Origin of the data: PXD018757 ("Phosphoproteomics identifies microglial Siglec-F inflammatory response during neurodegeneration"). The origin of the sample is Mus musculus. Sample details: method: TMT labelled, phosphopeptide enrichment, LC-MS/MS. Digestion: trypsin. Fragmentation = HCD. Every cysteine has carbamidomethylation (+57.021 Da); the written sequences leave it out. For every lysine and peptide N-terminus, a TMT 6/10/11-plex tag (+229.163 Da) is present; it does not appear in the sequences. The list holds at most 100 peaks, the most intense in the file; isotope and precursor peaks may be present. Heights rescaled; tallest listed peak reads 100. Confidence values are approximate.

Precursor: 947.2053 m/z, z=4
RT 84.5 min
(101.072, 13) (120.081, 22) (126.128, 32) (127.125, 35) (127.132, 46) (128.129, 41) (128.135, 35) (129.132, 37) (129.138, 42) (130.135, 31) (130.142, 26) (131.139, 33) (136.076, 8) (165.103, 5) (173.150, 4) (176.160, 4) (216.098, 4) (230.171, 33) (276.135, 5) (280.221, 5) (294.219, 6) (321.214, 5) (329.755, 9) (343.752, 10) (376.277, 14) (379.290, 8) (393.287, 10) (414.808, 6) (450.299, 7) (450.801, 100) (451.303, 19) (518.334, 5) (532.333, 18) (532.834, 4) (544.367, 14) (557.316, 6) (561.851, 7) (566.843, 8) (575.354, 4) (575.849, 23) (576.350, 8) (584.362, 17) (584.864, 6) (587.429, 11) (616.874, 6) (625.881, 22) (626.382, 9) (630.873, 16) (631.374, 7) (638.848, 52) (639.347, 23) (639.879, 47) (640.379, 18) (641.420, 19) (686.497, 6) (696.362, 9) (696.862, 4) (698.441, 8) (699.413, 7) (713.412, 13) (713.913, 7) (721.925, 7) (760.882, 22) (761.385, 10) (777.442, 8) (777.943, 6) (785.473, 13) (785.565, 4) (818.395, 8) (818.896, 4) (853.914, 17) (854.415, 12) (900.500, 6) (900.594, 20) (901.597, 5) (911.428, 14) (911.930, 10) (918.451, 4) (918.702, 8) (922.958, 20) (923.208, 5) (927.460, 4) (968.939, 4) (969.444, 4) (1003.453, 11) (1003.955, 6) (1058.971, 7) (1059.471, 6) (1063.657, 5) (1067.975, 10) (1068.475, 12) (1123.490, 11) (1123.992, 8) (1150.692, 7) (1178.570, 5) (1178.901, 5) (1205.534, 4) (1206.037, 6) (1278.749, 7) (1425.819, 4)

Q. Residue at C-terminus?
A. Lysine, written K.

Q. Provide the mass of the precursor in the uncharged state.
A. M = (m/z − 1.00728) × 4 = 3784.792 Da.

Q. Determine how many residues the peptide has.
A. The peptide has 27 residues.

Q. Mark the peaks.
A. 376.277 y1, 544.367 y3, 641.420 y4, 321.214 y4 2+, 698.441 y5, 785.473 y6, 900.500 y7, 557.316 y9 2+, 638.848 y10 2+, 696.362 y11 2+, 760.882 y12 2+, 818.395 y13 2+, 853.914 y14 2+, 911.428 y15 2+, 968.939 y16 2+, 587.429 b1, 294.219 b1 2+, 686.497 b2, 343.752 b2 2+, 785.565 b3, 393.287 b3 2+, 900.594 b4, 450.801 b4 2+, 1063.657 b5, 532.333 b5 2+, 1150.692 b6, 575.849 b6 2+, 1278.749 b7, 639.879 b7 2+, 1425.819 b8, 713.412 b8 2+, 777.442 b9 2+, 1003.453 y17-H3PO4 2+, 1067.975 y18-H3PO4 2+, 1205.534 y20-H3PO4 2+, 566.843 b6-H2O 2+, 630.873 b7-H2O 2+, 216.098 internal SQ, 276.135 internal QF, 101.072 immonium Q, 120.081 immonium F, 136.076 immonium Y, 230.171 cleaved tag, 126.128 reporter, 127.125 reporter, 127.132 reporter, 128.129 reporter, 128.135 reporter, 129.132 reporter, 129.138 reporter, 130.135 reporter, 130.142 reporter, 131.139 reporter, 451.303 b4 2+ iso1, 532.834 b5 2+ iso1, 576.350 b6 2+ iso1, 631.374 b7-H2O 2+ iso1, 639.347 y10 2+ iso1, 640.379 b7 2+ iso1, 696.862 y11 2+ iso1, 713.913 b8 2+ iso1, 761.385 y12 2+ iso1, 777.943 b9 2+ iso1, 818.896 y13 2+ iso1, 854.415 y14 2+ iso1, 901.597 b4 iso1, 911.930 y15 2+ iso1, 969.444 y16 2+ iso1, 1003.955 y17-H3PO4 2+ iso1, 1068.475 y18-H3PO4 2+ iso1, 1206.037 y20-H3PO4 2+ iso1

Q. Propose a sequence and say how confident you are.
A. KVVDYSQFQES[Phospho]DDADEDYGRDSGPPAK
Probability correct: 99%
Lower-ranked matches: none close